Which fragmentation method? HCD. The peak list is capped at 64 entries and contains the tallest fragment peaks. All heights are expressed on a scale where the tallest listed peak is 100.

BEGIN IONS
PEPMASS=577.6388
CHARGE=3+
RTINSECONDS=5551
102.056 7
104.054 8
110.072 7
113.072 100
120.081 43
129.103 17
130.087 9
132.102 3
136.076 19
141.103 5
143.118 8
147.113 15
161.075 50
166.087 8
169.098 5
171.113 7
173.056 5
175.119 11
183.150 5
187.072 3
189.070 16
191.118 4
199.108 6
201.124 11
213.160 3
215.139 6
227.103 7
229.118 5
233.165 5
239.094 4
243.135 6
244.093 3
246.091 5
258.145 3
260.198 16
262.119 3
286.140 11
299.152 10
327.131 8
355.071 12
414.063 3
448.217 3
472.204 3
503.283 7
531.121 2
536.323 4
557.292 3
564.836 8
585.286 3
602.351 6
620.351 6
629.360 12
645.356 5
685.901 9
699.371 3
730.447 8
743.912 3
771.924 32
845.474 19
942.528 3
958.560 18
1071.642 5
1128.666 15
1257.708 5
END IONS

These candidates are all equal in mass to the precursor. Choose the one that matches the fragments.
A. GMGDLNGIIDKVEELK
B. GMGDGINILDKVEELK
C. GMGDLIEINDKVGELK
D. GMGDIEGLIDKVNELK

D - GMGDIEGLIDKVNELK.

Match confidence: 99%
Fragment ions: 147.113 (y1+); 260.198 (y2+); 503.283 (y4+); 602.351 (y5+); 730.447 (y6+); 845.474 (y7+); 958.560 (y8+); 1071.642 (y9+); 536.323 (y9++); 1128.666 (y10+); 564.836 (y10++); 1257.708 (y11+); 629.360 (y11++); 685.901 (y12++); 771.924 (y14++); 189.070 (b2+); 246.091 (b3+); 129.103 (y1-H2O+); 130.087 (y1-NH3+); 620.351 (y11-H2O++); 161.075 (a2+); 143.118 (internal-GL-CO); 171.113 (internal-GL); 173.056 (internal-GD); 187.072 (internal-EG); 201.124 (internal-DI-CO); 215.139 (internal-IE-CO); 229.118 (internal-DI); 243.135 (internal-IE); 244.093 (internal-NE); 286.140 (internal-GDI); 102.056 (immonium E); 104.054 (immonium M)